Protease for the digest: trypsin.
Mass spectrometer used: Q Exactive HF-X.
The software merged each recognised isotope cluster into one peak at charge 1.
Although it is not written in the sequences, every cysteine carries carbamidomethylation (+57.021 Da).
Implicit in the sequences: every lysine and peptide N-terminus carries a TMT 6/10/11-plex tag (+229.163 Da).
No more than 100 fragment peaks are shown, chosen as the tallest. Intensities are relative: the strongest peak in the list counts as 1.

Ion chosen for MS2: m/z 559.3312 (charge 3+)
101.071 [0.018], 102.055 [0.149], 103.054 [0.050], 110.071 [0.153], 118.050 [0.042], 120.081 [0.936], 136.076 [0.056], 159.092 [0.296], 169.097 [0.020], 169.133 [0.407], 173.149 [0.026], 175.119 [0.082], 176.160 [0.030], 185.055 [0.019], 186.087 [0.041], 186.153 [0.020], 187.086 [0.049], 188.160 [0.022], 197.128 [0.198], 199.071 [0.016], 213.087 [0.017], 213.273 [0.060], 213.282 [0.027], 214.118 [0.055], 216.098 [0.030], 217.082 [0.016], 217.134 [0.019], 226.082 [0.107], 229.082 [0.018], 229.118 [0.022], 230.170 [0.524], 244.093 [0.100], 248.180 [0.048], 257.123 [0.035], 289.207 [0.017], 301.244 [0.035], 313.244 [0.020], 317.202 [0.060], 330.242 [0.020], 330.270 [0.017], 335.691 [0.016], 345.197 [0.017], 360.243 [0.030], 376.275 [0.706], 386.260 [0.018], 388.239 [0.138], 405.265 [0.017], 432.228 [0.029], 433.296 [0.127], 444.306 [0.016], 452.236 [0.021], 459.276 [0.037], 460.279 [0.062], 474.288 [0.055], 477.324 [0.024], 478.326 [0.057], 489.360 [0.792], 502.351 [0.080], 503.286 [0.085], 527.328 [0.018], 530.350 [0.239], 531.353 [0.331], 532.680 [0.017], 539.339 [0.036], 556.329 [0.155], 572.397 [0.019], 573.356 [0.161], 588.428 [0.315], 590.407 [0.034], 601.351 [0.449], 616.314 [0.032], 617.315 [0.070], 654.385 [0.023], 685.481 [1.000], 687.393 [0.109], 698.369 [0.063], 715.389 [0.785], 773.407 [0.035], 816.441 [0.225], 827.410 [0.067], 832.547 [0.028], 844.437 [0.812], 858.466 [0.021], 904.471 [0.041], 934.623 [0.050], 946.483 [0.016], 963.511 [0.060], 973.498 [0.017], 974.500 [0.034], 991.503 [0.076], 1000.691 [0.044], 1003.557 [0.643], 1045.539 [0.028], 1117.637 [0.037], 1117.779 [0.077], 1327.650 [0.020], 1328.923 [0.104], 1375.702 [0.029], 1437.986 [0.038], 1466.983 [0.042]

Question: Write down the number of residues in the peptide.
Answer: The peptide is 11 residues long.

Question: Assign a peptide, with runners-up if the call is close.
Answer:
  SANVNEFPVLK, 99%

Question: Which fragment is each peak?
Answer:
y1: 376.28
y2: 489.36
y3: 588.43
y4: 685.48
y5: 832.55
b1: 317.20
b2: 388.24
b4: 601.35
b5: 715.39
b6: 844.44
b7: 991.50
b5-NH3: 698.37
b6-NH3: 827.41
b7-H2O: 973.50
a1: 289.21
a2: 360.24
a3: 474.29
a4: 573.36
a5: 687.39
a6: 816.44
a7: 963.51
int(PV-CO): 169.13
int(AN): 186.09
int(PV): 197.13
int(NV): 214.12
int(NE-CO): 216.10
int(NE-H2O): 226.08
int(NE): 244.09
immonium E: 102.06
immonium F: 120.08
cleaved tag: 230.17

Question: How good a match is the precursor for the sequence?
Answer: Calculated m/z: 559.3310; error: +0.4 ppm.